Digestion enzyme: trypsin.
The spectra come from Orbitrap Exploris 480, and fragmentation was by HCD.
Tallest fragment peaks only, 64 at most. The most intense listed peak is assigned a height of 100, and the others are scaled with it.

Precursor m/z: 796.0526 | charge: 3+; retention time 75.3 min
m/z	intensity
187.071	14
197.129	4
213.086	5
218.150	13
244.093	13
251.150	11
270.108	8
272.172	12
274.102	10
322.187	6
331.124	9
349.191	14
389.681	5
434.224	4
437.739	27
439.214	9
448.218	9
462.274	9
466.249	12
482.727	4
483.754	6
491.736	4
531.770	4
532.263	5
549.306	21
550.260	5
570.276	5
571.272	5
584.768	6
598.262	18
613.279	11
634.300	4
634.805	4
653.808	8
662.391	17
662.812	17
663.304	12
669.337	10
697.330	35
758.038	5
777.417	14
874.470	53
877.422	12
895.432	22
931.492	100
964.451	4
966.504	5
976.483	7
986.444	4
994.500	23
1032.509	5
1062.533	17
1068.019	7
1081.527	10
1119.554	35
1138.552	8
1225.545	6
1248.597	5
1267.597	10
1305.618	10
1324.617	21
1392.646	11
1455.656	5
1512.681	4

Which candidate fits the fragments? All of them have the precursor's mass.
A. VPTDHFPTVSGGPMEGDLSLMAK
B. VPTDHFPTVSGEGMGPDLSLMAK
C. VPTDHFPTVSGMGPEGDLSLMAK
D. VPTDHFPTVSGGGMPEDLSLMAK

B

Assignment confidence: 99%
Annotation: {"internal-GE": 187.071, "b2": 197.129, "internal-PD": 213.086, "y2": 218.150, "internal-GEG": 244.093, "internal-GPD": 270.108, "internal-SGE": 274.102, "internal-SGEG": 331.124, "y3": 349.191, "y8²⁺": 437.739, "b8-H2O²⁺": 439.214, "b8²⁺": 448.218, "y4": 462.274, "y9²⁺": 466.249, "y10²⁺": 531.770, "b10-H2O²⁺": 532.263, "y5": 549.306, "b5": 550.260, "internal-PTVSGE": 571.272, "internal-PTDHF": 598.262, "b12²⁺": 634.300, "b12²⁺ M+1": 634.805, "b13-H2O²⁺": 653.808, "y6": 662.391, "b13²⁺": 662.812, "a6": 669.337, "b6": 697.330, "y7": 777.417, "y8": 874.470, "b8-H2O": 877.422, "b8": 895.432, "y9": 931.492, "a9": 966.504, "b9-H2O": 976.483, "b9": 994.500, "y10": 1062.533, "b10": 1081.527, "y11": 1119.554, "b11": 1138.552, "y12": 1248.597, "b12": 1267.597, "y13": 1305.618, "b13": 1324.617, "y14": 1392.646, "b14": 1455.656, "b15": 1512.681}